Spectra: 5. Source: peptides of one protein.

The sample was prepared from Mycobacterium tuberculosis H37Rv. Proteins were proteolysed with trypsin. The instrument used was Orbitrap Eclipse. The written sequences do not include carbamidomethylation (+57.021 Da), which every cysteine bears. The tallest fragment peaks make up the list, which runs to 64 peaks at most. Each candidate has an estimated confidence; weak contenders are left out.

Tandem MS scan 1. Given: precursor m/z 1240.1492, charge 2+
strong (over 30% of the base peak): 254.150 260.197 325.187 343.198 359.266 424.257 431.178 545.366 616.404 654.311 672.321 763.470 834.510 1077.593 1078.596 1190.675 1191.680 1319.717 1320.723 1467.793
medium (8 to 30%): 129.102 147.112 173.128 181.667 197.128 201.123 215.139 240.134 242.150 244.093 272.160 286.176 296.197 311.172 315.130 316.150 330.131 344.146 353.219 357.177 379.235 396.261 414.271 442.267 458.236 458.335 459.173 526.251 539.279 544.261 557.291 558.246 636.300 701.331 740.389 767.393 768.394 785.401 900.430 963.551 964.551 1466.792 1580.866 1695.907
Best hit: AGLTVDDIDLFELNEAFASVVLK 0.99
Ion assignments: 129.10 [y1-H2O]; 147.11 [y1]; 173.13 [internal TV-CO]; 197.13 [internal LT-H2O]; 201.12 [internal TV]; 215.14 [internal LT]; 242.15 [b3]; 244.09 [internal NE]; 254.15 [internal GLT-H2O]; 260.20 [y2]; 272.16 [internal GLT]; 286.18 [internal SVV]; 315.13 [internal NEA]; 316.15 [internal TVD]; 325.19 [b4-H2O]; 330.13 [internal VDD]; 343.20 [b4]; 344.15 [internal DDI]; 357.18 [internal ELN]; 359.27 [y3]; 414.27 [a5]; 424.26 [b5-H2O]; 431.18 [internal TVDD]; 442.27 [b5]; 458.34 [y4]; 459.17 [internal DDID]; 539.28 [b6-H2O]; 545.37 [y5]; 557.29 [b6]; 616.40 [y6]; 654.31 [b7-H2O]; 672.32 [b7]; 763.47 [y7]; 767.39 [b8-H2O]; 785.40 [b8]; 834.51 [y8]; 900.43 [b9]; 963.55 [y9]; 964.55 [y9 13C]; 1077.59 [y10]; 1078.60 [y10 13C]; 1190.68 [y11]; 1191.68 [y11 13C]; 1319.72 [y12]; 1466.79 [y13]

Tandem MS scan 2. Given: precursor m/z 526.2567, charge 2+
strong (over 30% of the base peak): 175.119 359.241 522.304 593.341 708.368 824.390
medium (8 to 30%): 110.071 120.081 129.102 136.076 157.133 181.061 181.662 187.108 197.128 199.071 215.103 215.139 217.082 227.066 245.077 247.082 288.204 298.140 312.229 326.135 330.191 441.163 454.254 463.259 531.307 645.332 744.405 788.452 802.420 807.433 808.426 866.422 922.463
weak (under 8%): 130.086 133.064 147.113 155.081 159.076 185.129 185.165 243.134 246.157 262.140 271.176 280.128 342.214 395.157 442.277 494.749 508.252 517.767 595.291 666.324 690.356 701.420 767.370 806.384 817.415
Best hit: EDVDAYALR 0.99
Ion assignments: 136.08 [immonium Y]; 157.13 [internal AL-CO]; 175.12 [y1]; 185.13 [internal AL]; 187.11 [internal DV-CO]; 215.10 [internal DV]; 217.08 [a2]; 227.07 [b2-H2O]; 245.08 [b2]; 271.18 [y2-NH3]; 288.20 [y2]; 326.14 [b3-H2O]; 342.21 [y3-NH3]; 359.24 [y3]; 441.16 [b4-H2O]; 522.30 [y4]; 593.34 [y5]; 690.36 [y6-H2O]; 708.37 [y6]; 807.43 [y7]; 922.46 [y8]

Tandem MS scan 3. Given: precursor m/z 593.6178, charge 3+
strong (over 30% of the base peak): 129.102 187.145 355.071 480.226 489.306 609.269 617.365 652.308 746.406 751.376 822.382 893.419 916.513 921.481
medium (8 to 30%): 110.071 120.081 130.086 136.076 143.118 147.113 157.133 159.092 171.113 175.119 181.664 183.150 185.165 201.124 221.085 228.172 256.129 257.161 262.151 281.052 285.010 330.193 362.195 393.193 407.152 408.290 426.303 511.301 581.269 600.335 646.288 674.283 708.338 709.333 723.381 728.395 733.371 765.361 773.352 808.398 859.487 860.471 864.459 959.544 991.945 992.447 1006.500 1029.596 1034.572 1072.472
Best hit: SGWDDLVLAGGVESMSR 0.99
Ion assignments: 159.09 [immonium W]; 175.12 [y1]; 262.15 [y2]; 393.19 [y3]; 480.23 [y4]; 609.27 [y5]; 646.29 [a6]; 674.28 [b6]; 708.34 [y6]; 765.36 [y7]; 773.35 [b7]; 822.38 [y8]; 893.42 [y9]; 1006.50 [y10]
Apparently also in the isolation window: GSIAHDAVIGLEQGSVVK (3+, m/z 593.99): 147.11 [y1]; 489.31 [y5]; 581.27 [b6]; 617.37 [y6]; 652.31 [b7]; 746.41 [y7]; 751.38 [b8]; 859.49 [y8]; 864.46 [b9]; 916.51 [y9]; 921.48 [b10]; 1029.60 [y10]; 1034.57 [b11]

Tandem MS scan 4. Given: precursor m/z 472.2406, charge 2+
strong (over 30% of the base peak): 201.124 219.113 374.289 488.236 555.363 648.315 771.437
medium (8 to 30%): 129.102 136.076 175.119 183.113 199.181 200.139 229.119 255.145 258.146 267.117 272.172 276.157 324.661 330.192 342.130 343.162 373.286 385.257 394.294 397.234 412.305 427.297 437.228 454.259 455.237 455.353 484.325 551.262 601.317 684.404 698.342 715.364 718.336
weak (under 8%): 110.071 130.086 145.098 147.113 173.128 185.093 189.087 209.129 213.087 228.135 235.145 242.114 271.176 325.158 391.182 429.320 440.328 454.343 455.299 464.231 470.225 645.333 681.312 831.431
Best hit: DLNIPDEK 0.99
Ion assignments: 129.10 [y1-H2O]; 130.09 [y1-NH3]; 147.11 [y1]; 201.12 [a2]; 229.12 [b2]; 258.15 [y2-H2O]; 276.16 [y2]; 342.13 [internal PDE]; 343.16 [b3]; 391.18 [y3]; 470.23 [y4-H2O]; 488.24 [y4]; 601.32 [y5]; 698.34 [y6-NH3]; 715.36 [y6]
Apparently also in the isolation window: ATSEAVLPR (2+, m/z 472.26): 175.12 [y1]; 272.17 [y2]; 385.26 [y3]; 484.33 [y4]; 555.36 [y5]; 684.40 [y6]; 771.44 [y7]

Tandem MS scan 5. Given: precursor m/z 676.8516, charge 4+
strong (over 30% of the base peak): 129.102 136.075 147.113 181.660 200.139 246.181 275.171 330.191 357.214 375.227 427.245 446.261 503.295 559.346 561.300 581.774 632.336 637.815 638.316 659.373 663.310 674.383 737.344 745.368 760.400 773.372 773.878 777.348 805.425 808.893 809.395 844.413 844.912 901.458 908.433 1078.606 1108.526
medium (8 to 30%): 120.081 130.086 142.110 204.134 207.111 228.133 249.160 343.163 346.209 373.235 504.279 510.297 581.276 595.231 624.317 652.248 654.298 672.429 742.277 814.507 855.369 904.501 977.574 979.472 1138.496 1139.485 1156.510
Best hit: INHVHTGGNSSGIVDGAALVMIGSAAAGK 0.99
Ion assignments: 129.10 [y1-H2O]; 130.09 [y1-NH3]; 147.11 [y1]; 200.14 [a2]; 204.13 [y2]; 228.13 [b2]; 275.17 [y3]; 343.16 [internal VDGA]; 346.21 [y4]; 357.21 [internal SGIV]; 504.28 [y6]; 561.30 [y7]; 581.28 [b12++]; 637.82 [b13++]; 638.32 [b13++ 13C]; 674.38 [y8]; 773.37 [b16++]; 773.88 [b16++ 13C]; 805.43 [y9]; 808.89 [b17++]; 809.40 [b17++ 13C]; 844.41 [b18++]; 844.91 [b18++ 13C]; 904.50 [y10]
Apparently also in the isolation window: NHYPDDIEATIQEITGGR (3+, m/z 676.99): 503.30 [y5]; 632.34 [y6]; 742.28 [b6]; 760.40 [y7]; 855.37 [b7]

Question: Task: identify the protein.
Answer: Putative acyltransferase Rv0859 (fadA, O53871).

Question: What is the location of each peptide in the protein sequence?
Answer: SGWDDLVLAGGVESMSR (108-124), EDVDAYALR (165-173), INHVHTGGNSSGIVDGAALVMIGSAAAGK (248-276), AGLTVDDIDLFELNEAFASVVLK (314-336), DLNIPDEK (340-347).

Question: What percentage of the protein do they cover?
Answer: The protein has 403 residues and they cover 86 of them (21%).